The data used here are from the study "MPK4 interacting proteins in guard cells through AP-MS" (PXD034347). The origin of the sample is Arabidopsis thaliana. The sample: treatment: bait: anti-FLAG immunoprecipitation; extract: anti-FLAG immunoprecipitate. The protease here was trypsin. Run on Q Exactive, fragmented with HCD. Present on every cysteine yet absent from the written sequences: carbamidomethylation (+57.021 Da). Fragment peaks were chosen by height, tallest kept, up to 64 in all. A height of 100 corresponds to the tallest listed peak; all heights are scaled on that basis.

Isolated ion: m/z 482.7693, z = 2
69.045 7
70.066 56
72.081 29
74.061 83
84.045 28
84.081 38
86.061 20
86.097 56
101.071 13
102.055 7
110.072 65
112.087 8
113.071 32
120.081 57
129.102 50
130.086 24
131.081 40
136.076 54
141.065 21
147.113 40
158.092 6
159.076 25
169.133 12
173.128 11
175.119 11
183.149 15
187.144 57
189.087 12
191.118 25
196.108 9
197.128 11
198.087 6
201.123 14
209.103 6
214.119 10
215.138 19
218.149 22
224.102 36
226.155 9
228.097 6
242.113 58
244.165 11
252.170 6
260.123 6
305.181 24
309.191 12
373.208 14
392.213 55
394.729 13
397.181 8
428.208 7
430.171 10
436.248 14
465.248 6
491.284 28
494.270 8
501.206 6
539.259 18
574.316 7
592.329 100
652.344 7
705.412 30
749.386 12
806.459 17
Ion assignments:
y1 147.11
y2 218.15
y3 305.18
y4 392.21
y5 491.28
y6 592.33
y7 705.41
y8 806.46
b2 159.08
b3 260.12
b4 373.21
y1-18 129.10
y1-17 130.09
y2-17 201.12
y6-18 574.32
y8-18^2 394.73
b2-18 141.07
b3-18 242.11
a2 131.08
int TL-28 187.14
int TL-18 197.13
int TL 215.14
Imm-V 72.08
Imm-T 74.06
Imm-K-17 84.08
Imm-L/I 86.10
Top hit: GTTLTVSSAK
Confidence: almost certain, 99%
Mods: none
Formula: C40H73N11O16
Explained intensity: 58%
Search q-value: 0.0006
Peptide ends: one end was not made by the enzyme
Residues the ladder does not order: G1-T2